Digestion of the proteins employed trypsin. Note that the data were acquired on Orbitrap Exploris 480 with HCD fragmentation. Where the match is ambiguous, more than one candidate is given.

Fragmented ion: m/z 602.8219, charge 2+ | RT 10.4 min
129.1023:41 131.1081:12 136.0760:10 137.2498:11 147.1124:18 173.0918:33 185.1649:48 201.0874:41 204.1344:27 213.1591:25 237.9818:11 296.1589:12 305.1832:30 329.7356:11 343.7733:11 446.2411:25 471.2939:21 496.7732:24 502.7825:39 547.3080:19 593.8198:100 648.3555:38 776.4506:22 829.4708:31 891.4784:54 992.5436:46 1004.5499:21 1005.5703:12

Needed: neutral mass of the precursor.
Subtract 1.00728 from the m/z and multiply the result by 2: 1203.629 Da.

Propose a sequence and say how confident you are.
EALDKTLETGK [confident]

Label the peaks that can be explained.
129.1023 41 y1-H2O
131.1081 12 ?
136.0760 10 ?
137.2498 11 ?
147.1124 18 y1
173.0918 33 a2
185.1649 48 ?
201.0874 41 b2
204.1344 27 y2
213.1591 25 ?
237.9818 11 ?
296.1589 12 b3-H2O
305.1832 30 y3
329.7356 11 ?
343.7733 11 ?
446.2411 25 y8²⁺
471.2939 21 ?
496.7732 24 ?
502.7825 39 y9²⁺
547.3080 19 y5
593.8198 100 prec-H2O²⁺
648.3555 38 y6
776.4506 22 y7
829.4708 31 ?
891.4784 54 y8
992.5436 46 ?
1004.5499 21 ?
1005.5703 12 ?

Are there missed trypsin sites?
Missed after K5; count 1.

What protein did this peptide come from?
Histidine biosynthesis bifunctional protein HisIE (hisI, A0A4P9C985), residues 36 to 46.

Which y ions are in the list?
y1, y2, y3, y5, y6, y7, y8 and y9.